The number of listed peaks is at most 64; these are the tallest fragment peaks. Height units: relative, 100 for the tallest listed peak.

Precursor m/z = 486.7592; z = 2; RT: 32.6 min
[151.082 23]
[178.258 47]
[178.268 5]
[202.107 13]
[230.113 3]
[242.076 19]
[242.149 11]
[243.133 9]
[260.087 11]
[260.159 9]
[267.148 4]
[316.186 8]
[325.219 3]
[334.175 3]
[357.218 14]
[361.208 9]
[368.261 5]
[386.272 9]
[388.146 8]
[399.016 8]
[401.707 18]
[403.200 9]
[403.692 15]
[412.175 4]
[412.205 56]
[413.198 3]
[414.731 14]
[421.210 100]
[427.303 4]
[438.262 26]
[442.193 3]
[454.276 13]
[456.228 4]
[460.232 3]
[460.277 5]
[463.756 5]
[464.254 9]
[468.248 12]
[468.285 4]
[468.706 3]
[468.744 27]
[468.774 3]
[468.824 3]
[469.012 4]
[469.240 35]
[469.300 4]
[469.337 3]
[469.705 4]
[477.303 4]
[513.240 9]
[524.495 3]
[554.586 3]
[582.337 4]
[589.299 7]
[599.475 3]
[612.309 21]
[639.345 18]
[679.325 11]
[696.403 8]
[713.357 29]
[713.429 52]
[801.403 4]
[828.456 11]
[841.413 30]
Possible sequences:
* GSDPRVTQL	0.99
Modified residues: none
Chemical formula: C40H69N13O15
Theoretical neutral mass: 971.5036 Da
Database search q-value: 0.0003
Protein: RILP-like protein 2 (RILPL2, Q969X0)
Position in protein: 56-64
Precursor neutral mass: 971.504 Da
Annotation: 230.11: int(TQ), 242.08: b3-H2O, 242.15: y2-H2O, 243.13: y2-NH3, 260.09: b3, 260.16: y2, 357.22: y6^2, 361.21: y3, 412.21: b8-H2O^2, 414.73: y7^2, 421.21: b8^2, 454.28: int(PRVT), 460.28: y4, 513.24: b5, 582.34: int(PRVTQ), 612.31: b6, 696.40: y6-NH3, 713.36: b7, 713.43: y6, 828.46: y7, 841.41: b8

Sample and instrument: Material from Homo sapiens was analysed. The peptides were measured without protease digestion. Tandem mass spectra were obtained on Orbitrap Fusion Lumos by means of CID fragmentation.